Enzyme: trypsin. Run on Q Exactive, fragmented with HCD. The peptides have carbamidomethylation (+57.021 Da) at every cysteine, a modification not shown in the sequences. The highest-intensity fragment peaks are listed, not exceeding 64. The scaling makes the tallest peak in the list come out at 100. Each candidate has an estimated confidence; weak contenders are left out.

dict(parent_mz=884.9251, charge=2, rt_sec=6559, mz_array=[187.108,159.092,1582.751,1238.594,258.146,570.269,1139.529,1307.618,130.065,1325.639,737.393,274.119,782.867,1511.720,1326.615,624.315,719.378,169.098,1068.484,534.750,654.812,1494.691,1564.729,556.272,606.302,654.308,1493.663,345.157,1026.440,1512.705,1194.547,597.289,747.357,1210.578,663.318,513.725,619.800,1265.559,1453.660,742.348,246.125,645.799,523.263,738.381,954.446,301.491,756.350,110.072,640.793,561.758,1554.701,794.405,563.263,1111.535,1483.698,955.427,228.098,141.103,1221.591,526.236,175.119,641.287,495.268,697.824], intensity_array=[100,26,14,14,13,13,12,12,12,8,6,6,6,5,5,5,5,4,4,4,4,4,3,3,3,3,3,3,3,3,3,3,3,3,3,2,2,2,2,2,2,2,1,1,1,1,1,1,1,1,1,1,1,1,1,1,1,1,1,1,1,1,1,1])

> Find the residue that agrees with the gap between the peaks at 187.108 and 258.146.
Spacing 71.038 -> alanine (A), residue mass 71.037.

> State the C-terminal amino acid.
Residue: alanine (A).

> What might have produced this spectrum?
ISNAHTIGCNAVSWAPA
Probability: 99%

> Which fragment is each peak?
[(110.072, "immonium H"), (159.092, "immonium W"), (169.098, "y(2)-H2O"), (187.108, "y(2)"), (246.125, "int. SW-CO"), (258.146, "y(3)"), (274.119, "int. SW"), (345.157, "int. SWA"), (495.268, "a(5)"), (523.263, "b(5)"), (526.236, "b(10)-NH3++"), (534.750, "b(10)++"), (561.758, "b(11)-NH3++"), (570.269, "b(11)++"), (606.302, "b(6)-H2O"), (619.800, "b(12)++"), (624.315, "b(6)"), (654.308, "b(13)-H2O++"), (654.812, "b(13)-NH3++"), (663.318, "b(13)++"), (719.378, "b(7)-H2O"), (737.393, "b(7)"), (747.357, "b(14)-H2O++"), (756.350, "b(14)++"), (782.867, "b(15)-H2O++"), (794.405, "b(8)"), (954.446, "b(9)"), (1068.484, "b(10)"), (1111.535, "a(11)"), (1139.529, "b(11)"), (1238.594, "b(12)"), (1307.618, "b(13)-H2O"), (1325.639, "b(13)"), (1494.691, "b(14)-NH3"), (1511.720, "b(14)"), (1564.729, "b(15)-H2O"), (1582.751, "b(15)")]

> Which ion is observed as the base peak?
That's y(2) at m/z 187.108, in other words the last 2 residues (PA), charge 1+.